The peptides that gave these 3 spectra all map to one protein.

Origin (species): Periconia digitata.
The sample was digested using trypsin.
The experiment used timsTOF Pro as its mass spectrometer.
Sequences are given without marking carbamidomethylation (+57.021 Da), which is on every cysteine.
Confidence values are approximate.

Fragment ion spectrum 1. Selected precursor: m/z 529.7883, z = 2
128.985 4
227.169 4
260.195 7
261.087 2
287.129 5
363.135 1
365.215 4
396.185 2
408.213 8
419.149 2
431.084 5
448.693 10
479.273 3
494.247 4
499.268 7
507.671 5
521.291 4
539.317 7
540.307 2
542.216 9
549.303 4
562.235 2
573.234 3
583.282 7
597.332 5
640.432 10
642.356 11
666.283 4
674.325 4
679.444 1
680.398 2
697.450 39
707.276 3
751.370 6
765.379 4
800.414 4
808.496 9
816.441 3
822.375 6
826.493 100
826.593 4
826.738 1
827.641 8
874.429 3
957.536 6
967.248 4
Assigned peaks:
260.20	y2+
640.43	y6+
697.45	y7+
826.49	y8+
957.54	y9+
479.27	y9++
419.15	b4+
573.23	b6+
808.50	y8-H2O+
521.29	prec-NH3++
261.09	int. ME
Top hit: TMEGPGILIK
ID confidence: 90%

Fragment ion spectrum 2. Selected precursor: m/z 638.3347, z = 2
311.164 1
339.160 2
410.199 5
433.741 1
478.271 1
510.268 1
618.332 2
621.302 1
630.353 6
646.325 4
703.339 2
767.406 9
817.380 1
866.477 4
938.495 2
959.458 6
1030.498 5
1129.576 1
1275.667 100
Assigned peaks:
630.35	y7+
767.41	y8+
866.48	y9+
433.74	y9++
339.16	b3+
410.20	b4+
646.33	b6+
703.34	b7+
817.38	b8+
959.46	b10+
1030.50	b11+
1129.58	b12+
311.16	a3+
618.33	a6+
1275.67	prec+
Top hit: (-17.03)-QNIAVHGNAAAVK
ID confidence: 99%

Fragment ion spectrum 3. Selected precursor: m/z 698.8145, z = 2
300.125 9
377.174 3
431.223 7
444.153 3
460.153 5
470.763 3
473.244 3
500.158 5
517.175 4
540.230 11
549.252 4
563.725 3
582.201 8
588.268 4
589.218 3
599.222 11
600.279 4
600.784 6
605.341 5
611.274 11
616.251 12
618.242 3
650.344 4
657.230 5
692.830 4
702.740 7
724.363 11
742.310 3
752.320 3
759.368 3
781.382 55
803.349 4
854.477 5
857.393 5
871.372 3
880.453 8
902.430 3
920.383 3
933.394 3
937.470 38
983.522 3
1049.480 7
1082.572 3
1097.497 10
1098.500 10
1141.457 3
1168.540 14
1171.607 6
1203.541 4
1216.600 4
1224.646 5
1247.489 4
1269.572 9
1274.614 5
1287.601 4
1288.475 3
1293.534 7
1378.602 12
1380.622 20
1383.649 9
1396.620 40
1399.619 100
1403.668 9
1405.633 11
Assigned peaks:
377.17	y3+
540.23	y4+
611.27	y5+
724.36	y6+
781.38	y7+
880.45	y8+
937.47	y9+
1097.50	y10+
549.25	y10++
1168.54	y11+
300.13	b3+
460.15	b4+
517.18	b5+
616.25	b6+
857.39	b9+
500.16	b5-NH3+
599.22	b6-NH3+
1396.62	prec+
1098.50	y10+ isotope
Top hit: NNACGVGLAYDSR
ID confidence: 99%

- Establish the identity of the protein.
  P/Homo B domain-containing protein (PDIGIT_LOCUS2050, A0A9W4U561).

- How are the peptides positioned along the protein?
  QNIAVHGNAAAVK (125-137), NNACGVGLAYDSR (241-253), TMEGPGILIK (295-304).

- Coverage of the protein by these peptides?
  4% of the sequence (36 out of 835 residues).